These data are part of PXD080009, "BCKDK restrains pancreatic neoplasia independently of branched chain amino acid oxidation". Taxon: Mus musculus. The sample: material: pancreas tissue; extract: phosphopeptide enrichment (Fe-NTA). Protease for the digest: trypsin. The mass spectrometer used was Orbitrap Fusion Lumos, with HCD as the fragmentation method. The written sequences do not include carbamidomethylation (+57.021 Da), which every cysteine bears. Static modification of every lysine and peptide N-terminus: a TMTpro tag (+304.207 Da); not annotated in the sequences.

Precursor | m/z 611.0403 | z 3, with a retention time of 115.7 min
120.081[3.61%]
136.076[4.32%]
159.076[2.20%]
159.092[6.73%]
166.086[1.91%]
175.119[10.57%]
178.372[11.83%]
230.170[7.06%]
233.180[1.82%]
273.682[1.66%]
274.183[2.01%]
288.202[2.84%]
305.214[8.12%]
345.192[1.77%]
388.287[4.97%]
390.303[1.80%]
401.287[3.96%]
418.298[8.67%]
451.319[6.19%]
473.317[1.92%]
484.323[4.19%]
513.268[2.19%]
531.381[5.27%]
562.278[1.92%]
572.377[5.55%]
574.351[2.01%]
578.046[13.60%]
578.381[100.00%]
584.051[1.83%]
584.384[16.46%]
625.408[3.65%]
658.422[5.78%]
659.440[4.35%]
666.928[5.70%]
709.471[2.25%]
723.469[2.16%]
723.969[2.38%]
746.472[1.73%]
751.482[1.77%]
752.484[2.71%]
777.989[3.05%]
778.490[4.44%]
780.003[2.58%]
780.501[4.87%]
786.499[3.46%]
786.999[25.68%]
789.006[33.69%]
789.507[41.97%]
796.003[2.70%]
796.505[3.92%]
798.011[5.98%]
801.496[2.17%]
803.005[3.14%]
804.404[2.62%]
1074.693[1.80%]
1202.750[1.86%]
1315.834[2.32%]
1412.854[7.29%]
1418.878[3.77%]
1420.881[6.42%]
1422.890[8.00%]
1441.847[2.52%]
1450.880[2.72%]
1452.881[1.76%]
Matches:
  LLQSAKT[Phospho]ILR (prob. 99%)
PTMs: phosphorylation on T7
Elemental formula: C67[13C]14H146N17[15N]4O23P
Calculated monoisotopic mass: 1830.0989 Da
Precursor mass error: +0.1 ppm
Bond coverage: 8 of 9
Peak identities:
m/z 175.119: y1+
m/z 288.202: y2+
m/z 305.214: cleaved tag
m/z 390.303: a1+
m/z 401.287: y3+
m/z 418.298: b1+
m/z 484.323: y4-H3PO4+
m/z 531.381: b2+
m/z 578.381: precursor-H3PO4+++
m/z 625.408: b6++
m/z 658.422: y9-H3PO4++
m/z 659.440: b3+
m/z 666.928: b7-H3PO4++
m/z 723.469: b8-H3PO4++
m/z 723.969: b8-H3PO4++ M+1
m/z 746.472: b4+
m/z 1074.693: y7-H3PO4+
m/z 1202.750: y8-H3PO4+
m/z 1315.834: y9-H3PO4+